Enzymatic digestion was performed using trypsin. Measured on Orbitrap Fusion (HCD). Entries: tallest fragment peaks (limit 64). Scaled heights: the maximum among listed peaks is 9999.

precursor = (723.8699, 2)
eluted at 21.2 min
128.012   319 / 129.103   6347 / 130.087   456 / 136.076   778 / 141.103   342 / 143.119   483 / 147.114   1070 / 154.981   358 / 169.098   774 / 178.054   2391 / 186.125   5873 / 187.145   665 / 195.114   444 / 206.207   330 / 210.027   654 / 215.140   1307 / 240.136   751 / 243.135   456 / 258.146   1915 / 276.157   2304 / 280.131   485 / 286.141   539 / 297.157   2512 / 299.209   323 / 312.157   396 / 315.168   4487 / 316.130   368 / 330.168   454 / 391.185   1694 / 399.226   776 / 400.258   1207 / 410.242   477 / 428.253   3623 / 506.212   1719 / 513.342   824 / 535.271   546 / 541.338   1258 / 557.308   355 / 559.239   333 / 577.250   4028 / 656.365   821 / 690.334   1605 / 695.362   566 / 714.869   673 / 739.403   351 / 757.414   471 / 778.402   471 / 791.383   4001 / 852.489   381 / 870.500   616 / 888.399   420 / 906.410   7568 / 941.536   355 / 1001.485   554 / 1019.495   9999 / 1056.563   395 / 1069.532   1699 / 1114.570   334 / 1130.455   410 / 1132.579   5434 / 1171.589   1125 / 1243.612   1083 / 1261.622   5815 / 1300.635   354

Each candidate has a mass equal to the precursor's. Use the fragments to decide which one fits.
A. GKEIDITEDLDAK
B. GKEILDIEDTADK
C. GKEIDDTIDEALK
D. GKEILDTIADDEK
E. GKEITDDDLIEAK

D - GKEILDTIADDEK.

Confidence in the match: 99%
Fragment ions:
- 147.114: y1
- 276.157: y2
- 391.185: y3
- 506.212: y4
- 577.250: y5
- 690.334: y6
- 791.383: y7
- 906.410: y8
- 1019.495: y9
- 1132.579: y10
- 1261.622: y11
- 695.362: y12++
- 186.125: b2
- 315.168: b3
- 428.253: b4
- 541.338: b5
- 656.365: b6
- 757.414: b7
- 870.500: b8
- 941.536: b9
- 1056.563: b10
- 1171.589: b11
- 1300.635: b12
- 129.103: y1-H2O
- 130.087: y1-NH3
- 258.146: y2-H2O
- 559.239: y5-H2O
- 888.399: y8-H2O
- 1001.485: y9-H2O
- 1114.570: y10-H2O
- 1243.612: y11-H2O
- 169.098: b2-NH3
- 297.157: b3-H2O
- 410.242: b4-H2O
- 739.403: b7-H2O
- 852.489: b8-H2O
- 400.258: a4
- 513.342: a5
- 714.869: precursor-H2O++
- 187.145: internal TI-CO
- 215.140: internal TI
- 243.135: internal EI
- 312.157: internal LDT-H2O
- 330.168: internal LDT